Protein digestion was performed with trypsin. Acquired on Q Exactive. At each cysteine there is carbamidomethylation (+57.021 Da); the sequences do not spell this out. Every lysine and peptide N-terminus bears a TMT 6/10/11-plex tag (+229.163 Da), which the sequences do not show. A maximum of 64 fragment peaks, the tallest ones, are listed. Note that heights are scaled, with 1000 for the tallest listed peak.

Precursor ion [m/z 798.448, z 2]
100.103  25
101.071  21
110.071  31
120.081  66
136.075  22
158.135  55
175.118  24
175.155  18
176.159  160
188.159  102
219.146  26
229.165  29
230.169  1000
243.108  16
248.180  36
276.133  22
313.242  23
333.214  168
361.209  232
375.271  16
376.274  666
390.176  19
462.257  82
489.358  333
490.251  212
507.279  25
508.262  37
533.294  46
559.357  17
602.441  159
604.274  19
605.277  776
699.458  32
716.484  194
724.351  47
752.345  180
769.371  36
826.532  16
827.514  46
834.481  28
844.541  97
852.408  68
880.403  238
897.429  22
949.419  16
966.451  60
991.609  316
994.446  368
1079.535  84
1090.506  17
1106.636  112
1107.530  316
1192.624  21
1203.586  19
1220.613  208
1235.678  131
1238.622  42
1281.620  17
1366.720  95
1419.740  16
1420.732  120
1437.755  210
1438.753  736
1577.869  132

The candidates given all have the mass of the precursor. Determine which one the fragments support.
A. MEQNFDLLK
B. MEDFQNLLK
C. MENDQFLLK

Best fit: B

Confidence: 99%
Peak labels: 376.27: y1 +K, 489.36: y2 +L, 602.44: y3 +L, 716.48: y4 +N, 844.54: y5 +Q, 991.61: y6 +F, 1106.64: y7 +D, 1235.68: y8 +E, 361.21: b1 +M, 490.25: b2 +E, 605.28: b3 +D, 752.35: b4 +F, 880.40: b5 +Q, 994.45: b6 +N, 1107.53: b7 +L, 1220.61: b8 +L, 699.46: y4-NH3, 827.51: y5-NH3, 1090.51: b7-NH3, 1203.59: b8-NH3, 333.21: a1, 462.26: a2, 724.35: a4, 852.41: a5, 966.45: a6, 1079.54: a7, 1192.62: a8, 243.11: int. QN, 276.13: int. FQ, 390.18: int. FQN, 101.07: immonium Q, 120.08: immonium F, 230.17: tag ion